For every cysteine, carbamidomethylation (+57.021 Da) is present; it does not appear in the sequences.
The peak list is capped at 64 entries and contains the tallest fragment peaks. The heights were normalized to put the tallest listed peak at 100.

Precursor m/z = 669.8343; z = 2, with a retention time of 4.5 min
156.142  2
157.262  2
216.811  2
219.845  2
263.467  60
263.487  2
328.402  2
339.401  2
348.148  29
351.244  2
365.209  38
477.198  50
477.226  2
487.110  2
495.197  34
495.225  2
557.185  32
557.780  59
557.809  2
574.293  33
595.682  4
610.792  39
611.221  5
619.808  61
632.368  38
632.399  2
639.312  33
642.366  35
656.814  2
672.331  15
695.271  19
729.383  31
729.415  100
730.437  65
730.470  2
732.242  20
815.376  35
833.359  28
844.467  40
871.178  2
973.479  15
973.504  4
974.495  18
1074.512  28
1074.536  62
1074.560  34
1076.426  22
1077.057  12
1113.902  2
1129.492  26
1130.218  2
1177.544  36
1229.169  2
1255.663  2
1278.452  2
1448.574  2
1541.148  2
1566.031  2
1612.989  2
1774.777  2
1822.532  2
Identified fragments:
729.415	y6
1074.536	y9
477.198	b4-H2O
844.467	y7
610.792	y10-NH3^2
365.209	y6^2
632.368	y5
495.197	b4
348.148	b3-H2O
973.504	y8
Top candidate: TYTEDPKESLR
Match probability: 0.95
Lower-ranked matches: none in contention
Elemental formula: C57H91N15O22; Calculated monoisotopic mass: 1337.6463 Da; Precursor mass error: +5.8 ppm; Bonds covered: 5 of 10; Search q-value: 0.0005; Residues whose order the peaks leave open: T1-Y2, K7-R11

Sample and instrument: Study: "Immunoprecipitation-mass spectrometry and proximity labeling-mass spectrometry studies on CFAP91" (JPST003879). The sample was prepared from Mus musculus. The sample: method: nanoLC-MS/MS, timsTOF Pro. The peptides result from digestion with trypsin.